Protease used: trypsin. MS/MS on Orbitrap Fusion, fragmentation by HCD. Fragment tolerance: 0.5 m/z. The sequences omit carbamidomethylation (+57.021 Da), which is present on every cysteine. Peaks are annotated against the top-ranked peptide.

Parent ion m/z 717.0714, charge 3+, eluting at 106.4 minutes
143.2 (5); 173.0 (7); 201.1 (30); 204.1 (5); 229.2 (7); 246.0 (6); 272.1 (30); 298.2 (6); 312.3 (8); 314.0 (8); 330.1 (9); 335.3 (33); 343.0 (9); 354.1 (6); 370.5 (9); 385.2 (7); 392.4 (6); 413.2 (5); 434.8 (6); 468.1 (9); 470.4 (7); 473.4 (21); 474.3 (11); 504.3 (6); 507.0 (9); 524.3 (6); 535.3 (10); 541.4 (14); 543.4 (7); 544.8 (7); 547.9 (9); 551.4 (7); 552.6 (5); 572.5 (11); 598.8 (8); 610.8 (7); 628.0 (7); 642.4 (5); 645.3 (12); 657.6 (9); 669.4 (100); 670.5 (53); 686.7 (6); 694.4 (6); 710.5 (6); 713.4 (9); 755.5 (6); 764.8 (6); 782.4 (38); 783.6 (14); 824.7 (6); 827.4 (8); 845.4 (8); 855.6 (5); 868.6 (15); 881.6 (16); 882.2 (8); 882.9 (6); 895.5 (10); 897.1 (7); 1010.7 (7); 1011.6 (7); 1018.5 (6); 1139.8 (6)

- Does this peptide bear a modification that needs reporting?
  No modifications to list.

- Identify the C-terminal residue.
  Arginine, R.

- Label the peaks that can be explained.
  y7 (669.4), y7+i (670.5), y8 (782.4), y7(2+) (335.3), b2 (201.1), b3 (272.1), y5 (473.4), y9 (881.6), b9 (868.6), y8+i (783.6), y11(2+) (541.4), y6 (572.5), b11(2+) (535.3), y2-17 (229.2), y10 (1010.7), b8 (755.5), b12 (1139.8), b7 (642.4)

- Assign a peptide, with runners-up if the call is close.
    AEAVAEALLAEAEVLPVGLGAR: 90%

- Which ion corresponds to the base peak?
  Identity of m/z 669.4: y7 - the last 7 residues (PVGLGAR), charge 1+.

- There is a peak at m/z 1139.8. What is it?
  m/z 1139.8 is identified as b12, representing the first 12 residues (AEAVAEALLAEA), charge 1+.

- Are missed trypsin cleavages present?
  No.